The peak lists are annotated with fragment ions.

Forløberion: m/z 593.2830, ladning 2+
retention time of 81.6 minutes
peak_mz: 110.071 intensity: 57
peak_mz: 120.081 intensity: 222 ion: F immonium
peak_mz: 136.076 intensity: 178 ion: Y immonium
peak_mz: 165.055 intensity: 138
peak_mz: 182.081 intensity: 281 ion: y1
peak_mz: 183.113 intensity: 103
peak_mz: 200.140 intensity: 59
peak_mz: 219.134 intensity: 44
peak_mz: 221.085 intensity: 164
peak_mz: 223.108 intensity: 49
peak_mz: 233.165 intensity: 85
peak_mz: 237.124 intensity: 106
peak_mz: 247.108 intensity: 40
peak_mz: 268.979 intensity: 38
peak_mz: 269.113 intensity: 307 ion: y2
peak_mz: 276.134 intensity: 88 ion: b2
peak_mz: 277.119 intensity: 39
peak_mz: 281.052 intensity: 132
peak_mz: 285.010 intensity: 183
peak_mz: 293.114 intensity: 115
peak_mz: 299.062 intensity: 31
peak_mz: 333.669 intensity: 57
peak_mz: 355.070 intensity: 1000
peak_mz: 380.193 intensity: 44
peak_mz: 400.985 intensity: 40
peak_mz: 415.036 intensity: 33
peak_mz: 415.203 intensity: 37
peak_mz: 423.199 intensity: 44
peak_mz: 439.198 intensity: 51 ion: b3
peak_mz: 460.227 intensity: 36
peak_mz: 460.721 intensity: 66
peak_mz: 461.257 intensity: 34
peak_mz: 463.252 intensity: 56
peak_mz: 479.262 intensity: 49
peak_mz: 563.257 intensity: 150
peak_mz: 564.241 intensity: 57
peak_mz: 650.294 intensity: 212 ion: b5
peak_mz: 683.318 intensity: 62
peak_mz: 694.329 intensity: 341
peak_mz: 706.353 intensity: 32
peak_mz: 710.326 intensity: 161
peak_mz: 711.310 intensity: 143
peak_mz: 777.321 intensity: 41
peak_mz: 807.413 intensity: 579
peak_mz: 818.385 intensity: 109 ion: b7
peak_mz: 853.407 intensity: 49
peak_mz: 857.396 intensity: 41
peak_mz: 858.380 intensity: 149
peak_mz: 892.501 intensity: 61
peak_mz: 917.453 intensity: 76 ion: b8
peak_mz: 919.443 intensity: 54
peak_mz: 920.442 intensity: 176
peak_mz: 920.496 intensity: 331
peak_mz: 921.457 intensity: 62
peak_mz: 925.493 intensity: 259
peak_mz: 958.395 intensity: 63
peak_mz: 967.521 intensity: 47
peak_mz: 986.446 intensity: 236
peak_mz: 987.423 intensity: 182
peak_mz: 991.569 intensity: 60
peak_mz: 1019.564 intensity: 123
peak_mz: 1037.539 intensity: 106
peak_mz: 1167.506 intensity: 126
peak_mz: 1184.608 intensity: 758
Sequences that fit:
1. FQYPNPAVSY: high
Intensity explained: 17% | Bonds covered: 6 of 9 | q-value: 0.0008 | Source protein: HEAT repeat-containing protein 5A (HEATR5A, Q86XA9) | Observed mass: 1184.551 Da

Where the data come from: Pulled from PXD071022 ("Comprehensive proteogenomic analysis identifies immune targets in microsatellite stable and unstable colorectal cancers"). Organism: Homo sapiens. Sample details: material: primary tumor tissue (colon); clinical group: colorectal adenocarcinoma; extract: HLA class I peptides (W6/32 immunoprecipitation). The peptides were measured without protease digestion. Instrument: Orbitrap Ascend.